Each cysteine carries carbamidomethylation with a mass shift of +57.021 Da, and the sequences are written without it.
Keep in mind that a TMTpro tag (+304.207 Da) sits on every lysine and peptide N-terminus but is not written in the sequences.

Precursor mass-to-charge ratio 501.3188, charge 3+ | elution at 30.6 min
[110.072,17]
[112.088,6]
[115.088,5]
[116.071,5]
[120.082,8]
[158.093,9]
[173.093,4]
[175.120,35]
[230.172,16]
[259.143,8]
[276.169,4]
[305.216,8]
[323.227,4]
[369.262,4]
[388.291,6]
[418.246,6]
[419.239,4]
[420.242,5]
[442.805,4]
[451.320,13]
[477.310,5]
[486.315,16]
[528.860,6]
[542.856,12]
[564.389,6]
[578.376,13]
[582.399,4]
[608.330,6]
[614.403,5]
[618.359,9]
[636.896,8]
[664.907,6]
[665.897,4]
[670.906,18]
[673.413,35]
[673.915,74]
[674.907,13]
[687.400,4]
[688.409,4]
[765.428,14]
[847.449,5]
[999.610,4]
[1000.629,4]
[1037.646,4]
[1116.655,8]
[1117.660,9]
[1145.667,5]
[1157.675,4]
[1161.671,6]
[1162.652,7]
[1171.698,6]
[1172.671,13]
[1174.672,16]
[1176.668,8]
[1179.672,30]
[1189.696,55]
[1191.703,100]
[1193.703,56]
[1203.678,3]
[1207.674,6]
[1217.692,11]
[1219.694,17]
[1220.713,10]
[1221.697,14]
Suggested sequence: KFSLAATR
Reliability: 99%
Modified residues: only the fixed ones | Precursor mass error: +4.8 ppm | Intensity explained: 20% | Backbone bonds with an ion: 7 of 7 | Taxon: Mus musculus | Neutral mass: 1500.935 Da | Order not shown by the fragments: none
Assignments:
175.120 y1
276.169 y2
418.246 y4
618.359 y6
765.428 y7
369.262 b1^2+
442.805 b2^2+
486.315 b3^2+
542.856 b4^2+
578.376 b5^2+
158.093 y1-NH3
259.143 y2-NH3
477.310 b3-H2O^2+
112.088 imm(R-NH3)
120.082 imm(F)
305.216 cleaved tag

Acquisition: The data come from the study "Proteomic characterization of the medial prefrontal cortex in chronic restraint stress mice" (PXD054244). Species of origin: Mus musculus. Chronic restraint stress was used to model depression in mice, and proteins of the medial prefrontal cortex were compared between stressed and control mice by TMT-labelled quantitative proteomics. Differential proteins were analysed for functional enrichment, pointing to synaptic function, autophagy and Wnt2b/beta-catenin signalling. Experimental condition: material: medial prefrontal cortex. Cleaved with trypsin. Source instrument: Orbitrap Fusion Lumos.